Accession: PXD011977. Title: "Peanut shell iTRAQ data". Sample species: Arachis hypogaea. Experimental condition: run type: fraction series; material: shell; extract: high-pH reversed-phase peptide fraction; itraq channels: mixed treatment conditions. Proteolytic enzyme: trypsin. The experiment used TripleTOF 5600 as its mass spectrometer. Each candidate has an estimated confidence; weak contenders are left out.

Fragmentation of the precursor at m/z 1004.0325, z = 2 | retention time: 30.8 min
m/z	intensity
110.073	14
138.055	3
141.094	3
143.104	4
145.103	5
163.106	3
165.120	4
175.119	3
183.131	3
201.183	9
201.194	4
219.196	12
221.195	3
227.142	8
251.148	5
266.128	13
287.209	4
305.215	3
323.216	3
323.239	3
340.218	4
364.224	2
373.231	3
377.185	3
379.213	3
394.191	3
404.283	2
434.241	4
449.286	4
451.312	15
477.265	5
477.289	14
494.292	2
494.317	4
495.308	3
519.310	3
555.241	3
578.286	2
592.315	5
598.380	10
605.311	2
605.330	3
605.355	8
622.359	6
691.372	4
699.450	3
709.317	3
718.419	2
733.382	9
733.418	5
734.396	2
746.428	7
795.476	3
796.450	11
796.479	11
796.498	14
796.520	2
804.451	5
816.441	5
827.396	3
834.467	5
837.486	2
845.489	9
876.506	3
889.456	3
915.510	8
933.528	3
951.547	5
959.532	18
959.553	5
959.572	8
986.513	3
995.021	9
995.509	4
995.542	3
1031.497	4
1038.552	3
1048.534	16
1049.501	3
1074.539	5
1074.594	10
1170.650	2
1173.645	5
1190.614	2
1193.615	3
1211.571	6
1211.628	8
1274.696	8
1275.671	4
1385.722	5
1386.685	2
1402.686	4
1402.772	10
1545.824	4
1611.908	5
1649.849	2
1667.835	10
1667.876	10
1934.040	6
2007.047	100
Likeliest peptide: [+42.0106]-ALLHQQTVDYPTFK[+304.2054]
Estimated confidence: 99%
Elemental formula: C86[13C]7H143N22[15N]O26; Monoisotopic mass: 2006.0780 Da; Explained intensity: 30%; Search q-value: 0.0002; Protein match: GTP-binding nuclear protein (Ahy_A01g000421, A0A445EKA8); Precursor neutral mass: 2006.050 Da
Explained peaks: imm H (110.073), b2 (227.142), whole tag (305.215), b3 (340.218), int LHQ (379.213), a4 (449.286), y1 (451.312), b4 (477.289), y2 (598.380), b5 (605.330), y4 (796.479), b7-H2O (816.441), b8-H2O (915.510), b8 (933.528), y5 (959.553), parent-NH3++ (995.542), b9-NH3 (1031.497), b9 (1048.534), y6 (1074.594), y7 (1173.645), b10-H2O (1193.615), b10 (1211.628), y8 (1274.696), y9-NH3 (1385.722), y9 (1402.772), y11-H2O (1649.849), y11 (1667.876)